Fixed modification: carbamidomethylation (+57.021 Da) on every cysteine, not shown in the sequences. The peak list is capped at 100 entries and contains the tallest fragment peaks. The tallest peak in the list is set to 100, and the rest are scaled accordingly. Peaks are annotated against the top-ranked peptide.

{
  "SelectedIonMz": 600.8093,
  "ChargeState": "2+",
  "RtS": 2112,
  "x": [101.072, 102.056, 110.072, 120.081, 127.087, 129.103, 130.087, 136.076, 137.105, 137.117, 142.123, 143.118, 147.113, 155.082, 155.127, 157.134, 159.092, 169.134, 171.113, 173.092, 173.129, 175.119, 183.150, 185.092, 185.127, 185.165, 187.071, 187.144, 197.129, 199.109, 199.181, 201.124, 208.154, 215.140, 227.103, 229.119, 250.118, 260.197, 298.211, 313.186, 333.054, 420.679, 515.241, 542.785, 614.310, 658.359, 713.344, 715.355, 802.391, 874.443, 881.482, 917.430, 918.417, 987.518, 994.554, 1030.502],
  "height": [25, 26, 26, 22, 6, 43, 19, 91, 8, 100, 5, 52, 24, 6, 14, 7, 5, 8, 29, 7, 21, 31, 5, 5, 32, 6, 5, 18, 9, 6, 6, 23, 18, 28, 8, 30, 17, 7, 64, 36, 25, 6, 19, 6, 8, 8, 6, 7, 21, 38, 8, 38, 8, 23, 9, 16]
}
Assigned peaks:
143.118 → a2
917.430 → y8
313.186 → y2
185.127 → y1
171.113 → b2
101.072 → Q immonium
802.391 → y7
515.241 → y4
1030.502 → y9
614.310 → y5
715.355 → y6
Possible peptides:
1. GIIDSTVSDQR(+10.01) (confidence 0.99)
Modifications: a heavy SILAC label on R11 | Calculated mass: 1199.6021 Da | Mass error: +1.6 ppm | Intensity explained: 25% | Cleavages seen: 8 of 10 | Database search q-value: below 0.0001 | Residues whose order the peaks leave open: G1-I2, S8-D9

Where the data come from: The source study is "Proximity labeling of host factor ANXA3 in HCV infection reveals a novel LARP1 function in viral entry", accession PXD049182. Experimental condition: organism: Homo sapiens; hepatitis C virus; strain: Huh7.5; material: cell lysate streptavidin pull-down; extract: biotinylated proteins, streptavidin enrichment, in-gel trypsin digest. The digestion used trypsin. For these measurements the instrument was Q Exactive and fragmentation was done by HCD.